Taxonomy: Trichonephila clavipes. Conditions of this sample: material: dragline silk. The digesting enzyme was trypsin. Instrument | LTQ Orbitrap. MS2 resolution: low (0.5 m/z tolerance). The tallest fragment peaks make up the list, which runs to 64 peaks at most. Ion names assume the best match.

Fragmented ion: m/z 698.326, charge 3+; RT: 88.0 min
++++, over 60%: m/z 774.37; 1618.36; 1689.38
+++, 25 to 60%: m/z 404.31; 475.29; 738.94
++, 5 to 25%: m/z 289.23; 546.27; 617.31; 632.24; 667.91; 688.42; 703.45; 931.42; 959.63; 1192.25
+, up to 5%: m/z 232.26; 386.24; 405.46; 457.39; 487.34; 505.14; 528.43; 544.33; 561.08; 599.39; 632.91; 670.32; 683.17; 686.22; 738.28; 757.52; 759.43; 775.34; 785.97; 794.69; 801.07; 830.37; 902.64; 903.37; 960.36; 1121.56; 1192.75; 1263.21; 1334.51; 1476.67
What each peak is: 774.37 b19(2+), 738.94 b18(2+), 475.29 y5, 404.31 y4, 546.27 y6, 667.91 b16(2+), 617.31 y7, 632.24 b15(2+), 688.42 y8, 289.23 y3, 931.42 b23(2+), 703.45 b17(2+), 457.39 y5-H2O, 386.24 y4-H2O, 759.43 y9, 528.43 y6-H2O, 599.39 y7-H2O, 960.36 b24(2+), 785.97 y19-H2O(2+), 405.46 y4+i, 1476.67 b18, 1121.56 b13
Sequences that fit:
1) GGYGGLGRGGDSSAAAAAAAADGGR (65%)
2) GGYGRLGGGGDSSAAAAAAAADGGR (25%)
More than one sequence is compatible with the scan.
Precursor neutral mass: 2091.956 Da